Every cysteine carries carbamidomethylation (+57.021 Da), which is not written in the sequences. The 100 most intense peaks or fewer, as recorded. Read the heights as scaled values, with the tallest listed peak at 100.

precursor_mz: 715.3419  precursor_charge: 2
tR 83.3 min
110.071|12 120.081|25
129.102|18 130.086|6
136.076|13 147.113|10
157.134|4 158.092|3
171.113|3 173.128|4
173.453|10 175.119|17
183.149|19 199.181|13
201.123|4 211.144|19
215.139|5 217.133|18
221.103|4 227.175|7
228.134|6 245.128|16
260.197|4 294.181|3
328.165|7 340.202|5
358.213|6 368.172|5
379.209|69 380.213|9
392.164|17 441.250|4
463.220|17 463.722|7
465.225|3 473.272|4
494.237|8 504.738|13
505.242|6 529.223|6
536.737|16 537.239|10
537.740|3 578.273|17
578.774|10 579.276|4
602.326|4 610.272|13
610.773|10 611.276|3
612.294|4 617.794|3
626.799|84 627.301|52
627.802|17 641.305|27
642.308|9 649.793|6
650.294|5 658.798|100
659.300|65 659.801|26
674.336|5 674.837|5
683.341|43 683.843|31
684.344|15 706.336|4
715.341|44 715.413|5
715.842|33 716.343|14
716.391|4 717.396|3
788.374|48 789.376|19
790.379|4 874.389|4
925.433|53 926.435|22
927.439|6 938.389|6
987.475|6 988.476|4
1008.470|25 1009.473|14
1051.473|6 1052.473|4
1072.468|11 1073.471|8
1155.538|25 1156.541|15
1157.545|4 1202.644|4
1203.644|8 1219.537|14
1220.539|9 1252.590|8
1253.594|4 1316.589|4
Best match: IPFM(+15.99)HFFDGFR
Confidence: 99%
Molecular formula: C70H92N16O15S
Precursor error: +3.1 ppm
Intensity explained: 87%
Cleavages seen: 9 of 10
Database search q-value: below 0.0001
Protein match: Pyruvate-ferredoxin/flavodoxin oxidoreductase (por, A0AA86AQI5)
Protein positions: 165-175
Neutral mass: 1428.669 Da
Order not fixed by the main ion series: G9-F10
Marked peaks: 175.119 (y1), 379.209 (y3), 494.237 (y4), 641.305 (y5), 788.374 (y6), 925.433 (y7), 463.220 (y7^2+), 1072.468 (y8), 536.737 (y8^2+), 1219.537 (y9), 610.272 (y9^2+), 1316.589 (y10), 658.798 (y10^2+), 211.144 (b2), 358.213 (b3), 1051.473 (b8), 158.092 (y1-NH3), 1008.470 (y8-CH4SO), 504.738 (y8-CH4SO^2+), 1155.538 (y9-CH4SO), 578.273 (y9-CH4SO^2+), 1252.590 (y10-CH4SO), 626.799 (y10-CH4SO^2+), 649.793 (y10-H2O^2+), 340.202 (b3-H2O), 441.250 (b4-CH4SO), 987.475 (b8-CH4SO), 183.149 (a2), 683.341 (precursor-CH4SO^2+), 706.336 (precursor-H2O^2+), 715.341 (precursor^2+), 217.133 (int. PF-CO), 245.128 (int. PF), 392.164 (int. PFM(+15.99)), 529.223 (int. PFM(+15.99)H), 110.071 (H immonium), 120.081 (F immonium), 380.213 (y3 M+1), 463.722 (y7^2+ M+1), 505.242 (y8-CH4SO^2+ M+1), 537.239 (y8^2+ M+1), 537.740 (y8^2+ M+2), 578.774 (y9-CH4SO^2+ M+1), 579.276 (y9-CH4SO^2+ M+2), 610.773 (y9^2+ M+1), 611.276 (y9^2+ M+2), 627.301 (y10-CH4SO^2+ M+1), 627.802 (y10-CH4SO^2+ M+2), 642.308 (y5 M+1), 650.294 (y10-H2O^2+ M+1), 659.300 (y10^2+ M+1), 659.801 (y10^2+ M+2), 683.843 (precursor-CH4SO^2+ M+1), 684.344 (precursor-CH4SO^2+ M+2), 715.842 (precursor^2+ M+1), 716.343 (precursor^2+ M+2), 789.376 (y6 M+1), 790.379 (y6 M+2), 926.435 (y7 M+1), 927.439 (y7 M+2), 988.476 (b8-CH4SO M+1), 1009.473 (y8-CH4SO M+1), 1052.473 (b8 M+1), 1073.471 (y8 M+1), 1156.541 (y9-CH4SO M+1), 1157.545 (y9-CH4SO M+2), 1220.539 (y9 M+1), 1253.594 (y10-CH4SO M+1)

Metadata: Organisms in this study: Sulfurospirillum multivorans and Sulfurospirillum cavolei NBRC 109482. The sample was digested using trypsin. Recorded with HCD fragmentation (instrument: Orbitrap Fusion).